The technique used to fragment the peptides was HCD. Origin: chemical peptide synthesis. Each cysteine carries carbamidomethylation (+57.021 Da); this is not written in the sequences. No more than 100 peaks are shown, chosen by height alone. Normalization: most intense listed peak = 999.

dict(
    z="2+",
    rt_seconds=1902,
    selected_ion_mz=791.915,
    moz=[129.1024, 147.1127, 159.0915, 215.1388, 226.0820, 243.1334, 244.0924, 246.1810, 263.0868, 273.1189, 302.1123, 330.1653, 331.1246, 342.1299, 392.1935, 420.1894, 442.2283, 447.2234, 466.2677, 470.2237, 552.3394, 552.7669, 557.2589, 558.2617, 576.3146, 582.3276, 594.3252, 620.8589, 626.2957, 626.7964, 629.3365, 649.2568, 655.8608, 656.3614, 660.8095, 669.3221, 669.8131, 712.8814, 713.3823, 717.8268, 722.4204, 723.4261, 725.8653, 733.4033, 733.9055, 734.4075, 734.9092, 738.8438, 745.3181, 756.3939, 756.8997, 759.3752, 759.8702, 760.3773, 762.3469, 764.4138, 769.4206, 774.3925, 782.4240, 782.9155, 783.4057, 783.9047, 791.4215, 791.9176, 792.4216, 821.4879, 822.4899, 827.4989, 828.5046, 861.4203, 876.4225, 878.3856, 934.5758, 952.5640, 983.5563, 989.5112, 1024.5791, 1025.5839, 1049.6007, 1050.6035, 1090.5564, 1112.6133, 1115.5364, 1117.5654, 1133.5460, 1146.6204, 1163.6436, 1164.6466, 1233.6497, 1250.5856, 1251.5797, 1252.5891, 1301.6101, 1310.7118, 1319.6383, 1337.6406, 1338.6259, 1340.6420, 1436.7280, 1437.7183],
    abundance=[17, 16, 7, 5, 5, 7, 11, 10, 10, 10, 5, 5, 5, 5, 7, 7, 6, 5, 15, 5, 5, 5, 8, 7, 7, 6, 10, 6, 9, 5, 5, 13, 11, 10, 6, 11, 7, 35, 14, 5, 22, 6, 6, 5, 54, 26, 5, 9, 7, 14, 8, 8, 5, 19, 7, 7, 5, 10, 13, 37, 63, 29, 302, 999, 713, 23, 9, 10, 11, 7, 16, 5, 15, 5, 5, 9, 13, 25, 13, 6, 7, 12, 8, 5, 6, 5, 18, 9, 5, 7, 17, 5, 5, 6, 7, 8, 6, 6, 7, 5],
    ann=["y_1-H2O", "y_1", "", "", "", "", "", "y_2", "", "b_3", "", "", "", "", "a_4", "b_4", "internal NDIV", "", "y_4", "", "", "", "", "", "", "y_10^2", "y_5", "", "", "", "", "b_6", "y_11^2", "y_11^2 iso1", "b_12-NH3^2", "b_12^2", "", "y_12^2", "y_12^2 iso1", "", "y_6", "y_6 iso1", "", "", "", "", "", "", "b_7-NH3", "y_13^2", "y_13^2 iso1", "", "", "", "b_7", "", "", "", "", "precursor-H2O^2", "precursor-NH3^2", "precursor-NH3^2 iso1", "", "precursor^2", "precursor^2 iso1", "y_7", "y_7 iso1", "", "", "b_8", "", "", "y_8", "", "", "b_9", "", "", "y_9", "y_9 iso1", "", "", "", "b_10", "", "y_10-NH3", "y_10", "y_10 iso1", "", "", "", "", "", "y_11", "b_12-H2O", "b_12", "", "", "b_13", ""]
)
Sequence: ASNFNDIVKQGYVK (0.99)
Theoretical neutral mass: 1581.8151 Da; Explained intensity: 74%; Cleavages seen: 12 of 13; Observed mass: 1581.815 Da; Order not shown by the fragments: G11-Y12